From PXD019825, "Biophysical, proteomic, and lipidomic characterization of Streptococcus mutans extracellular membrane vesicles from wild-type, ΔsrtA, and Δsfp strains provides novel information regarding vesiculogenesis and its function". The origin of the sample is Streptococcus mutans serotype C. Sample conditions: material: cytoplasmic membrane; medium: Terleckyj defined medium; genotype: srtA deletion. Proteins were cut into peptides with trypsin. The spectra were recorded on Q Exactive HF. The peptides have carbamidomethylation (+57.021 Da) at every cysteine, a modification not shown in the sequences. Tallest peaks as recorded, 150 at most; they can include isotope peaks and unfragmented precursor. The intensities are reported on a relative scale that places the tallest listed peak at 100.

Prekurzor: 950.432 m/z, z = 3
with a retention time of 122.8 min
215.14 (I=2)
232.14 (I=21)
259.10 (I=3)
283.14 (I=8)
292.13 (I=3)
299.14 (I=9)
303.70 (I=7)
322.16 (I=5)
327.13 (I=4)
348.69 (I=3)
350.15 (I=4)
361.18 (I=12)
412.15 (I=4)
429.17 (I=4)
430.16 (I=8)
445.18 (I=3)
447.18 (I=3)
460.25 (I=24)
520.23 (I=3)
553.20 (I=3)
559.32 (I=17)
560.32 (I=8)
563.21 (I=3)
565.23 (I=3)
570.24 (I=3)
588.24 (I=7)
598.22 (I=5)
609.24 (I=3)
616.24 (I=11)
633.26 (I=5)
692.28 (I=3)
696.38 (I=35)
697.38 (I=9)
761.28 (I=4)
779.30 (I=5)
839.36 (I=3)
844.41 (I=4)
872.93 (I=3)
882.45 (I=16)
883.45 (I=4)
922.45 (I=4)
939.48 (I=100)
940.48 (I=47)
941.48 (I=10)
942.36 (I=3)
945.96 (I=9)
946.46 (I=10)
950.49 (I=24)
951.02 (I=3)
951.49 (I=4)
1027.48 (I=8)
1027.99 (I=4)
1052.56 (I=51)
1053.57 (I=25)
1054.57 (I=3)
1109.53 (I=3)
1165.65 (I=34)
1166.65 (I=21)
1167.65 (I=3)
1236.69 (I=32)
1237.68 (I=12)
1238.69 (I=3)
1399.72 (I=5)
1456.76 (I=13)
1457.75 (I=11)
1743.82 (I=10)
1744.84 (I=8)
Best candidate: TSSGNWYYFGN[Deamidated]DGYALIGWHVVEGR - probable
Modifications: deamidation on N11; Chemical formula: C132H177N33O39; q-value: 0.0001; Source protein: Glucosyltransferase-SI (gtfC, P13470); Observed mass: 2848.274 Da; Order not fixed by the main ion series: T1-N5, G10-D12, G13-Y14, G24-R25
Fragment annotation: y2 = 232.14; y3 = 361.18; y4 = 460.25; y5 = 559.32; y6 = 696.38; y6(2+) = 348.69; y7 = 882.45; y8 = 939.48; y9 = 1052.56; y10 = 1165.65; y11 = 1236.69; y13 = 1456.76; y16 = 1743.82; y17(2+) = 945.96; y18(2+) = 1027.48; b5 = 447.18; b6 = 633.26; y8-17 = 922.45; b5-18 = 429.17; b5-17 = 430.16; b6-17 = 616.24; b7-17 = 779.30; b8-17 = 942.36; int SGN = 259.10; int GYA = 292.13; int YY-28 = 299.14; int WY-28 = 322.16; int YY = 327.13; int WY = 350.15; int SGNW = 445.18; y5 isotope = 560.32; y6 isotope = 697.38; y7 isotope = 883.45; y8 isotope = 940.48; y8 2nd isotope = 941.48; y17(2+) isotope = 946.46; y18(2+) isotope = 1027.99; y9 isotope = 1053.57; y9 2nd isotope = 1054.57; y10 isotope = 1166.65; y10 2nd isotope = 1167.65; y13 isotope = 1457.75